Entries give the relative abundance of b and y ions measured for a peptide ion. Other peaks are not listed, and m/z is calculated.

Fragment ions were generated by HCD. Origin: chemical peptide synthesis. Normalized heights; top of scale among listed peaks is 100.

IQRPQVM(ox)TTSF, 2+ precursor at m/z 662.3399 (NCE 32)
#1 (166.086 64) [y1]
#2 (242.150 21) [b2]
#3 (253.118 100) [y2]
#4 (312.185 8) [b5 2+]
#5 (354.166 9) [y3]
#6 (361.719 22) [b6 2+]
#7 (398.251 66) [b3]
#8 (435.237 63) [b7 2+]
#9 (455.214 3) [y4]
#10 (485.761 23) [b8 2+]
#11 (536.284 9) [b9 2+]
#12 (579.800 4) [b10 2+]
#13 (602.249 3) [y5]
#14 (623.362 40) [b5]
#15 (722.431 80) [b6]
#16 (869.466 78) [b7]
#17 (970.514 35) [b8]
#18 (1071.562 35) [b9]
#19 (1082.530 14) [y9]
#20 (1158.594 12) [b10]
#21 (1210.589 3) [y10]

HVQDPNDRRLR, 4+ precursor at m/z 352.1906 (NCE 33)
#1 (175.119 26) [y1]
#2 (200.807 51) [y4 3+]
#3 (222.656 7) [y3 2+]
#4 (237.135 51) [b2]
#5 (239.149 4) [y5 3+]
#6 (288.203 10) [y2]
#7 (300.706 44) [y4 2+]
#8 (309.514 100) [y7 3+]
#9 (358.220 3) [y5 2+]
#10 (365.193 5) [b3]
#11 (415.241 10) [y6 2+]
#12 (444.304 5) [y3]
#13 (463.768 18) [y7 2+]
#14 (480.220 31) [b4]

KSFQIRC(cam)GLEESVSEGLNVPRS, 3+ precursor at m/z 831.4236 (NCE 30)
#1 (106.050 7) [y1]
#2 (216.134 8) [b2]
#3 (359.204 49) [y3]
#4 (458.272 9) [y4]
#5 (545.795 9) [b9 2+]
#6 (572.315 37) [y5]
#7 (610.316 22) [b10 2+]
#8 (674.838 23) [b11 2+]
#9 (685.399 11) [y6]
#10 (718.354 48) [b12 2+]
#11 (742.421 61) [y7]
#12 (767.888 23) [b13 2+]
#13 (811.404 18) [b14 2+]
#14 (866.912 11) [y16 2+]
#15 (871.463 38) [y8]
#16 (904.436 8) [b16 2+]
#17 (944.963 13) [y17 2+]
#18 (958.495 100) [y9]
#19 (977.499 11) [b8]
#20 (1001.505 19) [y18 2+]
#21 (1057.564 19) [y10]
#22 (1065.534 16) [y19 2+]
#23 (1139.068 27) [y20 2+]
#24 (1144.596 21) [y11]
#25 (1182.584 51) [y21 2+]
#26 (1273.638 9) [y12]

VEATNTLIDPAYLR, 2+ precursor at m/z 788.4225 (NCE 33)
#1 (175.119 7) [y1]
#2 (229.118 27) [b2]
#3 (288.203 4) [y2]
#4 (300.155 10) [b3]
#5 (401.203 3) [b4]
#6 (451.266 2) [y3]
#7 (515.246 1) [b5]
#8 (522.303 1) [y4]
#9 (616.294 2) [b6]
#10 (619.356 100) [y5]
#11 (729.378 1) [b7]
#12 (734.383 20) [y6]
#13 (847.467 26) [y7]
#14 (960.551 19) [y8]
#15 (1061.599 12) [y9]
#16 (1175.642 11) [y10]
#17 (1276.690 6) [y11]
#18 (1347.727 6) [y12]

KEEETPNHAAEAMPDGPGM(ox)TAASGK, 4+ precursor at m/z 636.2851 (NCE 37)
#1 (147.113 11) [y1]
#2 (204.134 24) [y2]
#3 (258.145 5) [b2]
#4 (291.166 37) [y3]
#5 (362.203 31) [y4]
#6 (387.187 4) [b3]
#7 (418.203 42) [y9 2+]
#8 (433.241 29) [y5]
#9 (446.713 12) [y10 2+]
#10 (480.214 5) [b13 3+]
#11 (483.220 40) [b8 2+]
#12 (516.230 2) [b4]
#13 (518.738 43) [b9 2+]
#14 (534.288 37) [y6]
#15 (552.753 15) [y12 2+]
#16 (554.257 35) [b10 2+]
#17 (572.256 2) [y18 3+]
#18 (610.270 11) [y19 3+]
#19 (618.778 77) [b11 2+]
#20 (654.297 100) [b12 2+]
#21 (681.324 13) [y7]
#22 (719.817 16) [b13 2+]
#23 (738.345 29) [y8]
#24 (753.832 2) [y16 2+]
#25 (780.335 2) [b23 3+]
#26 (828.373 22) [b7]
#27 (835.398 15) [y9]
#28 (854.368 6) [b16 2+]
#29 (892.419 12) [y10]
#30 (931.405 3) [b18 2+]
#31 (965.432 7) [b8]
#32 (1007.446 6) [y11]
#33 (1036.469 8) [b9]
#34 (1104.499 5) [y12]
#35 (1107.506 4) [b10]
#36 (1307.586 6) [b12]
#37 (1438.627 8) [b13]

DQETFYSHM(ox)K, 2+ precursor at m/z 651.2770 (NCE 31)
#1 (147.113 16) [y1]
#2 (244.093 100) [b2]
#3 (294.148 19) [y2]
#4 (373.135 29) [b3]
#5 (431.207 17) [y3]
#6 (518.239 29) [y4]
#7 (593.763 13) [y9 2+]
#8 (681.302 36) [y5]
#9 (828.371 35) [y6]
#10 (929.419 43) [y7]
#11 (1058.461 45) [y8]

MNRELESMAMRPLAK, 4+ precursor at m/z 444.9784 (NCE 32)
#1 (147.113 77) [y1]
#2 (218.150 42) [y2]
#3 (266.121 13) [b4 2+]
#4 (292.698 3) [y5 2+]
#5 (322.663 4) [b5 2+]
#6 (331.234 6) [y3]
#7 (358.218 16) [y6 2+]
#8 (393.736 61) [y7 2+]
#9 (402.192 14) [b3]
#10 (428.287 24) [y4]
#11 (459.257 38) [y8 2+]
#12 (502.773 63) [y9 2+]
#13 (511.274 12) [y13 3+]
#14 (531.234 52) [b4]
#15 (549.289 66) [y14 3+]
#16 (567.294 26) [y10 2+]
#17 (584.388 20) [y5]
#18 (623.836 4) [y11 2+]
#19 (644.318 45) [b5]
#20 (715.428 51) [y6]
#21 (773.361 15) [b6]
#22 (786.465 100) [y7]
#23 (860.393 23) [b7]
#24 (917.506 17) [y8]
#25 (1004.538 12) [y9]

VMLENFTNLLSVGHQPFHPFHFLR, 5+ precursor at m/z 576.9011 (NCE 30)
#1 (175.119 10) [y1]
#2 (231.116 18) [b2]
#3 (288.203 4) [y2]
#4 (344.200 5) [b3]
#5 (360.203 3) [y5 2+]
#6 (408.729 25) [y6 2+]
#7 (473.243 5) [b4]
#8 (477.259 6) [y7 2+]
#9 (507.262 15) [y12 3+]
#10 (540.284 13) [y13 3+]
#11 (569.295 100) [y14 3+]
#12 (572.330 6) [y4]
#13 (587.286 16) [b5]
#14 (599.319 16) [y9 2+]
#15 (606.990 62) [y15 3+]
#16 (644.685 21) [y16 3+]
#17 (663.349 9) [y10 2+]
#18 (682.699 27) [y17 3+]
#19 (716.381 12) [y18 3+]
#20 (719.399 6) [y5]
#21 (731.878 8) [y11 2+]
#22 (734.354 14) [b6]
#23 (760.389 24) [y12 2+]
#24 (765.404 6) [y19 3+]
#25 (809.923 12) [y13 2+]
#26 (816.452 27) [y6]
#27 (853.439 39) [y14 2+]
#28 (909.981 18) [y15 2+]
#29 (949.445 8) [b8]
#30 (1197.632 5) [y9]

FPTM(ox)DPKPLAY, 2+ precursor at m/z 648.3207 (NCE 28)
#1 (182.081 42) [y1]
#2 (245.128 18) [b2]
#3 (253.118 25) [y2]
#4 (346.176 9) [b3]
#5 (463.255 55) [y4]
#6 (465.723 7) [b8 2+]
#7 (493.212 5) [b4]
#8 (522.265 31) [b9 2+]
#9 (526.260 10) [y9 2+]
#10 (557.784 59) [b10 2+]
#11 (574.786 86) [y10 2+]
#12 (591.350 5) [y5]
#13 (608.238 94) [b5]
#14 (688.403 100) [y6]
#15 (803.430 15) [y7]
#16 (833.386 27) [b7]
#17 (950.465 15) [y8]
#18 (1043.523 11) [b9]
#19 (1051.513 32) [y9]
#20 (1114.560 9) [b10]